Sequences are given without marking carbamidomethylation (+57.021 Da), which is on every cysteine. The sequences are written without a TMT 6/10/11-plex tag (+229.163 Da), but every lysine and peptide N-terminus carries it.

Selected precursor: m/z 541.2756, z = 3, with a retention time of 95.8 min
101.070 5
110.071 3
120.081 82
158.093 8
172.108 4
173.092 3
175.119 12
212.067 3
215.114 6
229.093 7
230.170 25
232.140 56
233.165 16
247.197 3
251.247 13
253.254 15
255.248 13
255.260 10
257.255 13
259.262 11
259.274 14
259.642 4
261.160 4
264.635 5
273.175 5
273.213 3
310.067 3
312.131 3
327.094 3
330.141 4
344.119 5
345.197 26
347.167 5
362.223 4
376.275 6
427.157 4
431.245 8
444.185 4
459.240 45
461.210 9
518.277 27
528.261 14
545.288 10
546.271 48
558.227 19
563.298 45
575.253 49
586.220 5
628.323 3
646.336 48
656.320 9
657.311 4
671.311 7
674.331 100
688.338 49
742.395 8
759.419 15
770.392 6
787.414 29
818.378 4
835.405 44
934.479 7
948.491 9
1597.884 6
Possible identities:
#1 DNSQLFINNN(+0.98)GR | 99%
Mods: deamidation on N10 | Matched intensity: 78% | Backbone bonds with an ion: 11 of 11 | Protein: Ig-like domain-containing protein (MGAL_10B033035, A0A8B6EE65) | Residues: 258-269 | Species: Mytilus galloprovincialis | Measured neutral mass: 1620.805 Da
Peak identities:
101.070 5 imm(Q)
110.071 3 ?
120.081 82 imm(F)
158.093 8 y1-NH3
172.108 4 ?
173.092 3 ?
175.119 12 y1
212.067 3 ?
215.114 6 y2-NH3
229.093 7 internal NN
230.170 25 whole tag
232.140 56 y2
233.165 16 internal LF-CO
247.197 3 ?
251.247 13 ?
253.254 15 ?
255.248 13 ?
255.260 10 ?
257.255 13 ?
259.262 11 ?
259.274 14 ?
259.642 4 ?
261.160 4 internal LF
264.635 5 ?
273.175 5 ?
273.213 3 ?
310.067 3 ?
312.131 3 ?
327.094 3 ?
330.141 4 y3-NH3
344.119 5 internal NNN(+0.98)
345.197 26 b1
347.167 5 y3
362.223 4 ?
376.275 6 ?
427.157 4 ?
431.245 8 a2
444.185 4 y4-NH3
459.240 45 b2
461.210 9 y4
518.277 27 a3
528.261 14 b3-H2O
545.288 10 ?
546.271 48 b3
558.227 19 y5-NH3
563.298 45 ?
575.253 49 y5
586.220 5 ?
628.323 3 ?
646.336 48 a4
656.320 9 b4-H2O
657.311 4 ?
671.311 7 y6-NH3
674.331 100 b4
688.338 49 y6
742.395 8 ?
759.419 15 a5
770.392 6 b5-NH3
787.414 29 b5
818.378 4 y7-NH3
835.405 44 y7
934.479 7 b6
948.491 9 y8
1597.884 6 ?

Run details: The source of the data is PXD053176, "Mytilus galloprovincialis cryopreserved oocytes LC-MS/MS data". The sample originates from Mytilus galloprovincialis. Sample details: material: oocytes; multiplexed conditions: seawater control, DMSO 1.5 M, ethylene glycol 1.5 M, each cryoprotectant with flash freezing or monitored slow freezing; fraction: 3. The protease used was trypsin. Run on LTQ Orbitrap Elite.